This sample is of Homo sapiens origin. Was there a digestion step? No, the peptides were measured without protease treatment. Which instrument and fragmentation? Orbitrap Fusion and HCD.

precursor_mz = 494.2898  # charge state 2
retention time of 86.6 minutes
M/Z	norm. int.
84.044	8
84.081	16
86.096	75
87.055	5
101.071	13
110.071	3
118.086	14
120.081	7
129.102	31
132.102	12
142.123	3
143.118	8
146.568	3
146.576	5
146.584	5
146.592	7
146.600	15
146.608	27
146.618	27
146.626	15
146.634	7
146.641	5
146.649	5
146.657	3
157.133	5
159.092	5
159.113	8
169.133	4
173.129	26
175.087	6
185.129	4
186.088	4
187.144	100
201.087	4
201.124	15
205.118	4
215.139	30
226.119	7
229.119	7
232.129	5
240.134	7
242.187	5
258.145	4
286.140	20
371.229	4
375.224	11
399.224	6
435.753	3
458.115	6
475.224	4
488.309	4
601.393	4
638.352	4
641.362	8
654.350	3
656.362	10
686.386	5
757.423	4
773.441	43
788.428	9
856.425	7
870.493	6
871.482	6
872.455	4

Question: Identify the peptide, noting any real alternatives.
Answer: TLGDLLKEV
Estimated probability: 0.99
Alternatives: none

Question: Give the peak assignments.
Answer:
a2+	187.144
imm(L/I)	86.096
y7+	773.441
b2+	215.139
int(LGD)	286.140
imm(K-NH3)	84.081
y1+	118.086
y3+	375.224
imm(E-H2O)	84.044
int(KE-H2O)	240.134
y2-H2O+	229.119
b8+	870.493
int(LGDL)	399.224
int(LK)	242.187
y4+	488.309
b7++	371.229
int(KE)	258.145
y5+	601.393
b8++	435.753